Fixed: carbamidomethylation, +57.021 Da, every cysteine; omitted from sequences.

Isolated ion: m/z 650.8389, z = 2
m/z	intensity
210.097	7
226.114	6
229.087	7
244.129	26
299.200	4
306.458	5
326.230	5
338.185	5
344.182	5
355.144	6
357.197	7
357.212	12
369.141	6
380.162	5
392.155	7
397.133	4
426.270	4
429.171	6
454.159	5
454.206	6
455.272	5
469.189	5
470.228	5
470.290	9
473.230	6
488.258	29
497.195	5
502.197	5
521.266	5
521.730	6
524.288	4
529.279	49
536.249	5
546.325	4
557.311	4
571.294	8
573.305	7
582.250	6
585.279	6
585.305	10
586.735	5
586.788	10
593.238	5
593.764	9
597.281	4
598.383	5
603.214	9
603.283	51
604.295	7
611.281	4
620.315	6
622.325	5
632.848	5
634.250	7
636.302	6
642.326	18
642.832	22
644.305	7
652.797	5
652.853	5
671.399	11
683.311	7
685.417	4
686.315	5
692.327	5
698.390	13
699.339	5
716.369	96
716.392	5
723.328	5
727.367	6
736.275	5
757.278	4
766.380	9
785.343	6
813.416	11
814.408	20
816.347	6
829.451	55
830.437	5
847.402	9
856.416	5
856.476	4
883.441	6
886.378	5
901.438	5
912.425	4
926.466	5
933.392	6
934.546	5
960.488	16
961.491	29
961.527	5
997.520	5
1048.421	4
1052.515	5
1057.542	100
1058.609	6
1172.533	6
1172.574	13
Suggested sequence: KDPMILDGQQR [0.99]
Modified residues: none | Molecular formula: C54H93N17O18S | Backbone bonds with an ion: 7 of 10
Peak assignments: 244.129 is b2; 429.171 is internal DGQQ; 454.206 is b4-H2O; 488.258 is y4; 529.279 is y9 2+; 557.311 is a5; 585.279 is y5-H2O; 585.305 is b5; 586.788 is y10 2+; 603.283 is y5; 642.326 is precursor-NH3 2+; 642.832 is precursor-NH3 2+ isotope; 698.390 is b6; 699.339 is y6-NH3; 716.369 is y6; 813.416 is b7; 829.451 is y7; 960.488 is y8; 1057.542 is y9; 1172.574 is y10

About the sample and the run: Taxon: Adineta vaga. Recorded for this sample: material: whole animal soluble protein extract. The proteins were cleaved with trypsin. MS instrument: timsTOF Pro.